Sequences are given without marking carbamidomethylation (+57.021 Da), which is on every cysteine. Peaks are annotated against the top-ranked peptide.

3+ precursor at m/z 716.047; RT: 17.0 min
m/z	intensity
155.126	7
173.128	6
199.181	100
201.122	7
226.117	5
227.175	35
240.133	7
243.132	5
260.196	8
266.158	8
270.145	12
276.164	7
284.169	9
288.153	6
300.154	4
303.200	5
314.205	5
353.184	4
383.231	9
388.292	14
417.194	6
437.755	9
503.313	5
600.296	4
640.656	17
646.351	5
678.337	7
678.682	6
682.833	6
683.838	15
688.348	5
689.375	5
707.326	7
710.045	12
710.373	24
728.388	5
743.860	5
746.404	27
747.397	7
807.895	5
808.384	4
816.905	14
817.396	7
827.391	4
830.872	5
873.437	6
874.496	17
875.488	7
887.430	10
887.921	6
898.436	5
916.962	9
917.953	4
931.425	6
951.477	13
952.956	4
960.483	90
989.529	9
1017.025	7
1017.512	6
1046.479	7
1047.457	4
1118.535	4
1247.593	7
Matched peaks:
260.196 y2
388.292 y3
503.313 y4
689.375 y6
746.404 y7
874.496 y8
437.755 y8^2
989.529 y9
1247.593 y11
688.348 y12^2
816.905 y14^2
873.437 y15^2
916.962 y16^2
960.483 y17^2
640.656 y17^3
1017.025 y18^2
227.175 b2
314.205 b3
728.388 y7-H2O
743.860 y13-NH3^2
807.895 y14-H2O^2
808.384 y14-NH3^2
951.477 y17-H2O^2
383.231 b4-H2O
199.181 a2
710.045 parent-H2O^3
710.373 parent-NH3^3
173.128 internal IS-CO
201.122 internal IS
243.132 internal IE
270.145 internal ISS-H2O
288.153 internal ISS
417.194 internal SSIE
Peptide call: IISSIEQKEEN[Deamidated]KGGEDKLK (prob. 99%)
Modified residues: deamidation on N11
Formula: C91H156N24O35
Calculated mass: 2145.1165 Da
From protein: 14-3-3 protein epsilon (YWHAE, P62258)
Taxon: Homo sapiens
Neutral mass: 2145.119 Da
Order not shown by the fragments: E6-Q7, G14-E15, L18-K19

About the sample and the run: The sample was prepared from Homo sapiens. Conditions of this sample: material: cell lysate; treatment: SPROX oxidation in chemical denaturant. The proteins underwent trypsin digestion. The fragments were produced by HCD.